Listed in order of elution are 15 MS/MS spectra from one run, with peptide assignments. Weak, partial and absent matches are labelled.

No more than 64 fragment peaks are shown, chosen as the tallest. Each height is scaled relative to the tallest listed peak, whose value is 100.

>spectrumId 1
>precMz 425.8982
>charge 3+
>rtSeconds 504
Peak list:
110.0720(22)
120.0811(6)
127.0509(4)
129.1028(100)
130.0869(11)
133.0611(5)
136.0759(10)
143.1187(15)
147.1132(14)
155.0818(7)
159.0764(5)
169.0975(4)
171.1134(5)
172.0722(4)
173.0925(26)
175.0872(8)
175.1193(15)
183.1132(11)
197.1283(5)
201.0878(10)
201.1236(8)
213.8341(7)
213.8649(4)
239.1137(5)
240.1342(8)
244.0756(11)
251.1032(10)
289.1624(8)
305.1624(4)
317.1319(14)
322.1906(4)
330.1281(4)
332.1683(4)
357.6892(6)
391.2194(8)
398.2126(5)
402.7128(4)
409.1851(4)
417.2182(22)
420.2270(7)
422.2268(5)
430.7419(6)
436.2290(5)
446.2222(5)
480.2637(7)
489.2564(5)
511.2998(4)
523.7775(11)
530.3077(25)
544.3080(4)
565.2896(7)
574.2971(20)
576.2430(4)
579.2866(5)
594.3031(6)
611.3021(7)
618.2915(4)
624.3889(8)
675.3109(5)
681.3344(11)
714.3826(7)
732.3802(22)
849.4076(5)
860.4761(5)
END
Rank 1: KTGEKW[Oxidation]IQNR, fairly high
Assigned peaks:
175.1193 y1
289.1624 y2
417.2182 y3
420.2270 parent-17^3
422.2268 y6-17^2
430.7419 y6^2
523.7775 y8^2
530.3077 y4
544.3080 b5
565.2896 y9-18^2
574.2971 y9^2
732.3802 y5
860.4761 y6

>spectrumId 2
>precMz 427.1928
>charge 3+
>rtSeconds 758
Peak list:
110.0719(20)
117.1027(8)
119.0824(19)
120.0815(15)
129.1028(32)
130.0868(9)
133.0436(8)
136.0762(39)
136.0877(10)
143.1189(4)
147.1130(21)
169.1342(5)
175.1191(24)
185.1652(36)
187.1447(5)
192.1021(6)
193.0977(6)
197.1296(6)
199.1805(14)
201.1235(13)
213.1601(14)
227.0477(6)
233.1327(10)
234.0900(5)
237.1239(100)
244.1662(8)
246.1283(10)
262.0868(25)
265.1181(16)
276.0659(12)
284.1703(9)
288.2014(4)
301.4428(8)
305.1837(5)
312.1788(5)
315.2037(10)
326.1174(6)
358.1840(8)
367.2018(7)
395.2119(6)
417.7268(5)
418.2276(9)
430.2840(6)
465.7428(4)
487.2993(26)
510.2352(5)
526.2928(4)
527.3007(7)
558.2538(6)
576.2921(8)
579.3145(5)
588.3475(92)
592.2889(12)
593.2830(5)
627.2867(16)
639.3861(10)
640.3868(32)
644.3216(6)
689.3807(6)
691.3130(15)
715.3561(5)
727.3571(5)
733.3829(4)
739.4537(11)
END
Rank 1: VC[Carbamidomethyl]DLM[Oxidation]AHMASK picked at isotope +1, low
Assigned peaks:
110.0719 imm(H)
129.1028 y1-18
130.0868 y1-17
133.0436 imm(C(cam))
147.1130 y1
305.1837 y3
510.2352 y9^2
627.2867 y6-17
644.3216 y6
727.3571 y7-64

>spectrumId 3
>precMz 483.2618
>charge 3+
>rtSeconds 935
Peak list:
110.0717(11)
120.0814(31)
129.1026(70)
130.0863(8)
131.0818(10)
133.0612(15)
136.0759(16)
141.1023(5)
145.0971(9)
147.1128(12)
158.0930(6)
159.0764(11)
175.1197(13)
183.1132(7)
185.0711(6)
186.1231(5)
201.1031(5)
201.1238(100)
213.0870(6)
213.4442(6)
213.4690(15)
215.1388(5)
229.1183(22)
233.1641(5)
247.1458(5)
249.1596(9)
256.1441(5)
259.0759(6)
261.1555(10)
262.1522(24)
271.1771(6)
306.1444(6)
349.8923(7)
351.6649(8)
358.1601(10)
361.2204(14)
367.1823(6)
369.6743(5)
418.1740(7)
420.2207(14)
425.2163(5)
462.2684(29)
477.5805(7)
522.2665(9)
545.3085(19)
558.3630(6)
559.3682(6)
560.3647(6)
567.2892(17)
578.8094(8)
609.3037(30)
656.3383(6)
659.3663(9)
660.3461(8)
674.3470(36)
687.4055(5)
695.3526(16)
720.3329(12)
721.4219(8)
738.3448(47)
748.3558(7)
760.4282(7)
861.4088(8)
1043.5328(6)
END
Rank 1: KYIYK[Carbamidomethyl]QFSASR, medium
Assigned peaks:
120.0814 imm(F)
136.0759 imm(Y)
158.0930 y1-17
175.1197 y1
262.1522 y2
306.1444 internal-FSA
420.2207 y4
477.5805 parent-17^3
522.2665 y8^2
567.2892 y5
578.8094 y9^2
660.3461 y10^2
695.3526 y6
1043.5328 y8

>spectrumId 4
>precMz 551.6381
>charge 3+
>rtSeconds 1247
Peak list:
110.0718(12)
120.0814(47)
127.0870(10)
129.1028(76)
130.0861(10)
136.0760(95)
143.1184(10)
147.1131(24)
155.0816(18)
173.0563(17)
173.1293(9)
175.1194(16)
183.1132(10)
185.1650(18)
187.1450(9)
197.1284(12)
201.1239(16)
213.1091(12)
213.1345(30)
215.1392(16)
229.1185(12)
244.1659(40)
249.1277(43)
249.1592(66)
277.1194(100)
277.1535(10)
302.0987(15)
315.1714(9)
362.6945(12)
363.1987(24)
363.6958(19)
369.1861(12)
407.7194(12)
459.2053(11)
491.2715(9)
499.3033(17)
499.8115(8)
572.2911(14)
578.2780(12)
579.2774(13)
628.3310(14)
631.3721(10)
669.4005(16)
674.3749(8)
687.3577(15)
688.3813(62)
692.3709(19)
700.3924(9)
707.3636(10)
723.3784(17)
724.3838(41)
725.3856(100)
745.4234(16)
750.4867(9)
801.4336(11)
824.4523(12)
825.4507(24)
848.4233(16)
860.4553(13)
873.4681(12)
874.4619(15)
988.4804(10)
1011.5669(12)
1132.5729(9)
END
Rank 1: YIGGLHC[Carbamidomethyl]TPAKPLPK picked at isotope +1, medium
Assigned peaks:
110.0718 imm(H)
129.1028 y1-18
130.0861 y1-17
136.0760 imm(Y)
147.1131 y1
244.1659 y2
249.1592 a2
277.1535 b2
688.3813 y13^2
750.4867 y7
1011.5669 y9

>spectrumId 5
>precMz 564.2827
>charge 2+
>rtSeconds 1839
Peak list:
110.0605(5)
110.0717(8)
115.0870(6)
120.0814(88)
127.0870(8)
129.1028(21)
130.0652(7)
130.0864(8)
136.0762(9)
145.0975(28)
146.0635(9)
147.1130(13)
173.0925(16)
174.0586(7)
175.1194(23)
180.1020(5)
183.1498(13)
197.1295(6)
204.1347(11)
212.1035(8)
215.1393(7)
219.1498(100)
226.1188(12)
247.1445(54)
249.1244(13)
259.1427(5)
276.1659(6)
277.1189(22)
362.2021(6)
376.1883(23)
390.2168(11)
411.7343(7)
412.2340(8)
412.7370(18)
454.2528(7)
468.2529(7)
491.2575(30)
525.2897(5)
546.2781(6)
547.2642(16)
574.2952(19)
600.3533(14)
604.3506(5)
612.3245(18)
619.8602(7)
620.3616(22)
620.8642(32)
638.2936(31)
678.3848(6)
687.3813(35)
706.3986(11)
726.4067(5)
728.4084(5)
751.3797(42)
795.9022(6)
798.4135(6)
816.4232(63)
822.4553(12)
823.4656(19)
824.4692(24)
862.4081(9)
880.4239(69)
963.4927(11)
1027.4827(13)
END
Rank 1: VFELM[Oxidation]TNTR picked at isotope +1, high
Assigned peaks:
120.0814 imm(F)
175.1194 y1
219.1498 a2
247.1445 b2
249.1244 internal-FE-28
259.1427 y2-17
276.1659 y2
277.1189 internal-FE
376.1883 b3
491.2575 y4
574.2952 y5-64
638.2936 y5
687.3813 y6-64
751.3797 y6
816.4232 y7-64
862.4081 y7-18
880.4239 y7
963.4927 y8-64
1027.4827 y8

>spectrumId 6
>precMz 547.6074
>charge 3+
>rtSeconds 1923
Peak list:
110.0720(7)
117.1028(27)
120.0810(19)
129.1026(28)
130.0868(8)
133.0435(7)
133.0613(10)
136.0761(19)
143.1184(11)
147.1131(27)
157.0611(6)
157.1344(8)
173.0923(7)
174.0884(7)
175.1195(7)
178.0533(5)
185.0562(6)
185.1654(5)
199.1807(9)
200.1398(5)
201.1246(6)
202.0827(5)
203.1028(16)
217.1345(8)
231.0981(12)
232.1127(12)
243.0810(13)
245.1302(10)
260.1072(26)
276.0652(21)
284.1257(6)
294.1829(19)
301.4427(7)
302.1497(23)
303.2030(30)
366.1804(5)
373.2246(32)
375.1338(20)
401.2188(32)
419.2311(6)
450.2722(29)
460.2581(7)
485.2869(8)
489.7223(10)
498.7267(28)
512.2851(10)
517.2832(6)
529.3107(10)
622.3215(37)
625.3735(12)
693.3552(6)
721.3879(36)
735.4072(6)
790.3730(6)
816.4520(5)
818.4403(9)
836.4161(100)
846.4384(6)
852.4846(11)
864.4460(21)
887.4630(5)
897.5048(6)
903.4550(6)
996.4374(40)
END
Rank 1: NSEAQNGSGGILDHIK picked at isotope +1, fairly high
Assigned peaks:
110.0720 imm(H)
129.1026 y1-18
130.0868 y1-17
147.1131 y1
174.0884 a2
185.0562 b2-17
202.0827 b2
512.2851 y4
625.3735 y5
852.4846 y8

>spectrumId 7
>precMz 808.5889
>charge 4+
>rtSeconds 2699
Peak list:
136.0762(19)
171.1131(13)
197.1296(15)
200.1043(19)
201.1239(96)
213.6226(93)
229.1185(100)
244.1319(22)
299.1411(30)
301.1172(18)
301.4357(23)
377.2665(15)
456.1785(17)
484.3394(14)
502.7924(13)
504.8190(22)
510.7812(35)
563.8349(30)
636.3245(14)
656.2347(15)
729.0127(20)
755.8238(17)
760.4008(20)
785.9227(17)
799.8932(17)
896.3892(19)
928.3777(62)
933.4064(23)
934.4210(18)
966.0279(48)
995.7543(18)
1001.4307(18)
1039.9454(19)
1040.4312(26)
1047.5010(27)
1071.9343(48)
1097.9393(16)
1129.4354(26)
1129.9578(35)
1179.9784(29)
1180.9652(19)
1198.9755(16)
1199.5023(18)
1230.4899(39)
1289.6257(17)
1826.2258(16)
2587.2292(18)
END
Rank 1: VEIGGDAQTTDGTEPSHM[Oxidation]HYEDDENYFR picked at isotope +2, low
Assigned peaks:
136.0762 imm(Y)
201.1239 a2
229.1185 b2
301.1172 internal-GGDA
928.3777 y14^2
1071.9343 b20^2
1129.4354 y18^2
1179.9784 y19^2
1230.4899 y20^2

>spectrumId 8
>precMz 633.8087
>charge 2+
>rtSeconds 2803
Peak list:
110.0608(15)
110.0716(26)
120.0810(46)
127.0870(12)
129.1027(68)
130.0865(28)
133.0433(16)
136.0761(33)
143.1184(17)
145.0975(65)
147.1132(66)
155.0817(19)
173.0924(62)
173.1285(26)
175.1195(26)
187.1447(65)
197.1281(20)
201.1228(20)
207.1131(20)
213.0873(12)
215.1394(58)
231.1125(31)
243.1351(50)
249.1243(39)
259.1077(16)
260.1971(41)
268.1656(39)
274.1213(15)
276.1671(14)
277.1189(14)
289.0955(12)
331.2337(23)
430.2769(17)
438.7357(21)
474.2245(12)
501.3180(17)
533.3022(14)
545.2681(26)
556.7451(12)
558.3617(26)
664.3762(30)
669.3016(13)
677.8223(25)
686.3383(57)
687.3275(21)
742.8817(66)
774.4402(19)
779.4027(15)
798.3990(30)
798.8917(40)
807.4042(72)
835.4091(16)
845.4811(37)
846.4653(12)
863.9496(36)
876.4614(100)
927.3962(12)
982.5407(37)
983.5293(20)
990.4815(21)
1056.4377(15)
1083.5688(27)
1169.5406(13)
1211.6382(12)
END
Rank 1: EFNPDYAAIAR, high
Assigned peaks:
120.0810 imm(F)
136.0761 imm(Y)
175.1195 y1
249.1243 a2
259.1077 b2-18
277.1189 b2
430.2769 y4
438.7357 y8^2
501.3180 y5
664.3762 y6
779.4027 y7
876.4614 y8
990.4815 y9

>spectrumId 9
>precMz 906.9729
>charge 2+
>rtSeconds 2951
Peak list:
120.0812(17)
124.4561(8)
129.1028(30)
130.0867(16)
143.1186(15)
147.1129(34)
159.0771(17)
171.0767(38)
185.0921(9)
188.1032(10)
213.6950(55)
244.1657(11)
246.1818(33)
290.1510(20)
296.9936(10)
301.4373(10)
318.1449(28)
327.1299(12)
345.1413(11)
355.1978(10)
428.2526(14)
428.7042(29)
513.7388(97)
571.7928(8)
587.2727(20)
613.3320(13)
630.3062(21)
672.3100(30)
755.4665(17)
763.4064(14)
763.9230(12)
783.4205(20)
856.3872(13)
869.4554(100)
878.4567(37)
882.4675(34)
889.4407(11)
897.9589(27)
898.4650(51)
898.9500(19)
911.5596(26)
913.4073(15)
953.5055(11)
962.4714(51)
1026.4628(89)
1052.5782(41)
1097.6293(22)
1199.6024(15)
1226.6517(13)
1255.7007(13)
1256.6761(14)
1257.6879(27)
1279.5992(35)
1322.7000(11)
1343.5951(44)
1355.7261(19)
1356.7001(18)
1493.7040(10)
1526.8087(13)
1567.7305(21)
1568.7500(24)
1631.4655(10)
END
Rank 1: [Carbamidomethyl]-ETGLEEADRPLLGEVK, low / E[Carbamidomethyl]TGLEEADRPLLGEVK, very low
Assigned peaks (first sequence):
129.1028 y1-18
130.0867 y1-17
147.1129 y1
159.0771 a1
246.1818 y2
327.1299 b3-18
345.1413 b3
587.2727 b5
755.4665 y7
763.4064 y14^2
897.9589 parent-18^2
898.4650 parent-17^2
911.5596 y8
1097.6293 y10
1226.6517 y11
1355.7261 y12
1567.7305 b14

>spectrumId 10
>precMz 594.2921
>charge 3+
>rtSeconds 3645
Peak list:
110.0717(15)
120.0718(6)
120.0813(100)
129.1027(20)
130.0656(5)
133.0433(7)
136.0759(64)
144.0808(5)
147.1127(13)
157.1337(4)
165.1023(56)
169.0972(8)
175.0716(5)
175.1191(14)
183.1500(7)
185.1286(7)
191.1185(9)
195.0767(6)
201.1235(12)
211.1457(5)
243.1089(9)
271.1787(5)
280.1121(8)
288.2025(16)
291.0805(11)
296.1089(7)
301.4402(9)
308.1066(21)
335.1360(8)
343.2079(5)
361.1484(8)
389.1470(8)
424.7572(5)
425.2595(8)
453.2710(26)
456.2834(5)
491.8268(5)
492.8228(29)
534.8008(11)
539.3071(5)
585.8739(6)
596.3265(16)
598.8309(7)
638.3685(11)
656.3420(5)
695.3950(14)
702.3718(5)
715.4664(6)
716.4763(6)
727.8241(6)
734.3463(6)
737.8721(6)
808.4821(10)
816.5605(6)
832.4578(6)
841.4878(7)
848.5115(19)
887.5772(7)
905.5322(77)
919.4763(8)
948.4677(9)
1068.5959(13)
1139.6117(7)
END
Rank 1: FC[Carbamidomethyl]YNGAYPLVNH[Carbamidomethyl]LR, low
Assigned peaks:
110.0717 imm(H)
120.0813 imm(F)
133.0433 imm(C(cam))
136.0759 imm(Y)
175.1191 y1
183.1500 internal-PL-28
211.1457 internal-PL
243.1089 internal-NGA
271.1787 y2-17
280.1121 a2
288.2025 y2
308.1066 b2
335.1360 internal-YNG
453.2710 y7^2
534.8008 y8^2
596.3265 y4
598.8309 y10^2
695.3950 y5
808.4821 y6
905.5322 y7
1068.5959 y8

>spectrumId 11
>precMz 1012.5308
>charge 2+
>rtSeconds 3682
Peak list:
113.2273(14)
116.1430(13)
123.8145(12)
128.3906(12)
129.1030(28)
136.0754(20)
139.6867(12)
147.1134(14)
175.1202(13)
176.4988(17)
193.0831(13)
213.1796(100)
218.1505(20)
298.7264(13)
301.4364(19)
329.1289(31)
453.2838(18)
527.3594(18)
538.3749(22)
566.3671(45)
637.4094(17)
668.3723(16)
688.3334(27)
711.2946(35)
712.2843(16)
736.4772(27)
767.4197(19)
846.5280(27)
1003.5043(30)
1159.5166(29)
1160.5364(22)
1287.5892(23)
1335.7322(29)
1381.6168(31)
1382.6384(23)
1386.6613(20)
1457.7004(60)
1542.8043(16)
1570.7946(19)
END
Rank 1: KGGPIIAVQVENEYGSYAK picked at isotope +1, fairly high
Assigned peaks:
129.1030 y1-18
136.0754 imm(Y)
147.1134 y1
218.1505 y2
453.2838 b5
538.3749 a6
566.3671 b6
637.4094 b7
668.3723 b13^2
688.3334 y6
736.4772 b8
846.5280 b9-18
1287.5892 y11
1335.7322 b13
1386.6613 y12
1457.7004 y13
1570.7946 y14

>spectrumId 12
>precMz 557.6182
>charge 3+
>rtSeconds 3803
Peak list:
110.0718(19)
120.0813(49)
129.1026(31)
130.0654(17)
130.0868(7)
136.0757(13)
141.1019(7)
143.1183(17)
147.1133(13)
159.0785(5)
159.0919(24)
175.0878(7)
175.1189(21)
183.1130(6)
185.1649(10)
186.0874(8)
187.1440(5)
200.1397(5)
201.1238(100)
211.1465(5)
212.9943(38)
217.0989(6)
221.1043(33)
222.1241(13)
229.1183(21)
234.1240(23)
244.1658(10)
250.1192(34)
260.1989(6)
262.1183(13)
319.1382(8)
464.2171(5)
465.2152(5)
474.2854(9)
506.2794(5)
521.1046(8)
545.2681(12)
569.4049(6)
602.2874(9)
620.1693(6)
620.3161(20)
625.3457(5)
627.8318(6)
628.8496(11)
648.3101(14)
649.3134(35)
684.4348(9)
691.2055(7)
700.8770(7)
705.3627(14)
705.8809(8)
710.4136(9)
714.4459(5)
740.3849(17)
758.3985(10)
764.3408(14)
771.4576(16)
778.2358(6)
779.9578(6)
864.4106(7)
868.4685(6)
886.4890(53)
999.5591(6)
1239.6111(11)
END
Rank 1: NFGIGGDATQHVLWR, medium
Assigned peaks:
110.0718 imm(H)
120.0813 imm(F)
159.0919 imm(W)
175.1189 y1
234.1240 a2
262.1183 b2
319.1382 b3
474.2854 y3
620.3161 y11^2
705.3627 y13^2
710.4136 y5
1239.6111 y11

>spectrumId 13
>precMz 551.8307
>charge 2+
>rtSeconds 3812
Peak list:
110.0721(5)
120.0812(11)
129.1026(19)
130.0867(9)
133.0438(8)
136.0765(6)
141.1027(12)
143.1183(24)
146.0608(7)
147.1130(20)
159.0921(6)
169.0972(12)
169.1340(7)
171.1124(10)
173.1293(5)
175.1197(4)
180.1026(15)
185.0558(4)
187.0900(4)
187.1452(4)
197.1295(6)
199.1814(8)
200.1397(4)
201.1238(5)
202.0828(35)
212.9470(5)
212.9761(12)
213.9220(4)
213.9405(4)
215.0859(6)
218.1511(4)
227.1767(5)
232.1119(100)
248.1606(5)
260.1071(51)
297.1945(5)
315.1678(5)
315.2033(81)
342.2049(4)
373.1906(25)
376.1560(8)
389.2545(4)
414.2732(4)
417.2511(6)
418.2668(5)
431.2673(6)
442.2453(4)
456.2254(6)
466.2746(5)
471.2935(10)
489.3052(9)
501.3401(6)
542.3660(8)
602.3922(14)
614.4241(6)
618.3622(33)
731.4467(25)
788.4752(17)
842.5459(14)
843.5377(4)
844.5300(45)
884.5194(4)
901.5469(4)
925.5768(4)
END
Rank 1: IM[Oxidation]DILIQLK, fairly high
Assigned peaks:
129.1026 y1-18
130.0867 y1-17
147.1130 y1
197.1295 b2-64
376.1560 b3
501.3401 y4
614.4241 y5
925.5768 y8-64

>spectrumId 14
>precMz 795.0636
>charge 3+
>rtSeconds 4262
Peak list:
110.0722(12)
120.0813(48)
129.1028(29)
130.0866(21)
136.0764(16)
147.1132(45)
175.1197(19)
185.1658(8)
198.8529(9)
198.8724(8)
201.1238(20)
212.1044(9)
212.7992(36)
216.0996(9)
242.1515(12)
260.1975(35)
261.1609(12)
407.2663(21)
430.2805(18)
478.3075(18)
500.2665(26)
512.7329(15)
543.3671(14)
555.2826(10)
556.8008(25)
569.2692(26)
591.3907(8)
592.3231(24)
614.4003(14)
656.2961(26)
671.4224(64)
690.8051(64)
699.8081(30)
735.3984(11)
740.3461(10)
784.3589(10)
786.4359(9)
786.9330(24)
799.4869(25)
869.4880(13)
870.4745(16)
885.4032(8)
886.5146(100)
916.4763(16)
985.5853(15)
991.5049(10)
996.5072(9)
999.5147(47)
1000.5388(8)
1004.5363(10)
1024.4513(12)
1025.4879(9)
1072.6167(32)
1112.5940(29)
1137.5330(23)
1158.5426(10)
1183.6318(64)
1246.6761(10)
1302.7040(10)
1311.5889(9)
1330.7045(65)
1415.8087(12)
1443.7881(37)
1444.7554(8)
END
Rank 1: unidentified

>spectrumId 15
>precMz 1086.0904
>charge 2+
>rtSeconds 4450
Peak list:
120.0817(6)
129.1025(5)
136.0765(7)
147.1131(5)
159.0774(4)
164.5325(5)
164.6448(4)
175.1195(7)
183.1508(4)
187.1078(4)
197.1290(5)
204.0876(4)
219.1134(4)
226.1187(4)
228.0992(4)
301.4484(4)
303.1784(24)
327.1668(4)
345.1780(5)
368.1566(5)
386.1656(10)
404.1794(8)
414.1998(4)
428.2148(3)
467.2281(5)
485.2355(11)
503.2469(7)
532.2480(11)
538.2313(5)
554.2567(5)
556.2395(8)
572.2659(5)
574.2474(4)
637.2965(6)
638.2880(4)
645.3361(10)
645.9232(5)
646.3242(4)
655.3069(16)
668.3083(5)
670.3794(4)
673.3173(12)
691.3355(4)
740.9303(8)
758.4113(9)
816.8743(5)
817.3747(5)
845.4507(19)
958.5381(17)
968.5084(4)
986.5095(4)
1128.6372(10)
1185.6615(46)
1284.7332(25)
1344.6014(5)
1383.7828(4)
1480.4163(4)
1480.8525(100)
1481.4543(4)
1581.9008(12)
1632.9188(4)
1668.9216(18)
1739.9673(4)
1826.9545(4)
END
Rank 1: VSGTSASTPVVGGILSLINDQR, high
Assigned peaks:
159.0774 internal-GT
175.1195 y1
187.1078 b2
197.1290 internal-PV
226.1187 b3-18
303.1784 y2
327.1668 b4-18
345.1780 b4
414.1998 b5-18
485.2355 b6-18
503.2469 b6
532.2480 y4
572.2659 b7-18
645.3361 y5
673.3173 b8-18
691.3355 b8
740.9303 y14^2
758.4113 y6
845.4507 y7
958.5381 y8
968.5084 b11-18
986.5095 b11
1128.6372 y10
1185.6615 y11
1284.7332 y12
1480.8525 y14
1581.9008 y15
1668.9216 y16
1739.9673 y17

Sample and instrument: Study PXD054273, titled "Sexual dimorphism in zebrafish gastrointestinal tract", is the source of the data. This sample is of Danio rerio origin. Recorded for this sample: material: gastrointestinal tract. The digesting enzyme was trypsin. The instrument was Q Exactive HF, and the fragmentation method was HCD.